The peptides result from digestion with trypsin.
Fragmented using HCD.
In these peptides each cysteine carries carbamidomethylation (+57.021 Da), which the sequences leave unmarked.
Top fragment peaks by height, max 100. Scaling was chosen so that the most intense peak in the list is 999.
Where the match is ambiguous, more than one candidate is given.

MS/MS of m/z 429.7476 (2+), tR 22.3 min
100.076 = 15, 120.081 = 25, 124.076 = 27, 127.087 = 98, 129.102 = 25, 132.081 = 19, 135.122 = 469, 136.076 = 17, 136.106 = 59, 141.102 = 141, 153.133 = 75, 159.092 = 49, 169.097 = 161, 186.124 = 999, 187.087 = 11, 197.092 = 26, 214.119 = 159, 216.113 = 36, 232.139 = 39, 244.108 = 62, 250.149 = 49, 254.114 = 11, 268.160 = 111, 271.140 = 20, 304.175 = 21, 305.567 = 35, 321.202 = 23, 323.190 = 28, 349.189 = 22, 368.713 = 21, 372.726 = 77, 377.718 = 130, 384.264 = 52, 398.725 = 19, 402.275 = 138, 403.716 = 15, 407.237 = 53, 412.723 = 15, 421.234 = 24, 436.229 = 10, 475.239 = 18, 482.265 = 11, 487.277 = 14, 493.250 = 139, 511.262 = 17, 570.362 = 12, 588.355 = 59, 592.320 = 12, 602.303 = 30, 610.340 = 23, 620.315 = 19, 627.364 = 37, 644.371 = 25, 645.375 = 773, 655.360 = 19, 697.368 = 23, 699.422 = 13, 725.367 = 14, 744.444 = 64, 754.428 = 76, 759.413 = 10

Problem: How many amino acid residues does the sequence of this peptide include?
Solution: 7 residues long.

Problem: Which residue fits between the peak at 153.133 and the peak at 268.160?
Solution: Spacing 115.027 -> aspartate (D), residue mass 115.027.

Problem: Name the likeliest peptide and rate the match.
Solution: {"NVGWK[+6.0201]DK[+6.0201]": "99%"}

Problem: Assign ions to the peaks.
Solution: y_1 +K[+6.0201] at 153.13 | y_2 +D at 268.16 | y_3 +K[+6.0201] at 402.28 | y_4 +W at 588.36 | y_5 +G at 645.38 | y_5(2+) at 323.19 | y_6 +V at 744.44 | y_6(2+) at 372.73 | b_2 +NV at 214.12 | b_3 +G at 271.14 | y_1-H2O at 135.12 | y_1-NH3 at 136.11 | y_2-H2O at 250.15 | y_3-H2O at 384.26 | y_5-H2O at 627.36 | b_2-NH3 at 197.09 | b_3-NH3 at 254.11 | a_2 at 186.12 | prec-NH3(2+) at 421.23 | internal-GW-CO at 216.11 | internal-GW at 244.11 | internal-WK[+6.0201] at 321.20 | internal-WK[+6.0201]D at 436.23 | internal-GWK[+6.0201]D at 493.25 | imm. W at 159.09

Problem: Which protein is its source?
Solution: Cartilage oligomeric matrix protein (Comp, Q9R0G6), residues 671 to 677 (shared; other genes: 2).

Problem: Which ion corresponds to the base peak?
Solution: Peak m/z 186.124 -> a_2: the first 2 residues (NV), charge 1+, minus CO.

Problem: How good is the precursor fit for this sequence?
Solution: Error +1.0 ppm vs. calculated m/z 429.7472.

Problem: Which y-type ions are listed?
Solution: y1, y2, y3, y4, y5 and y6.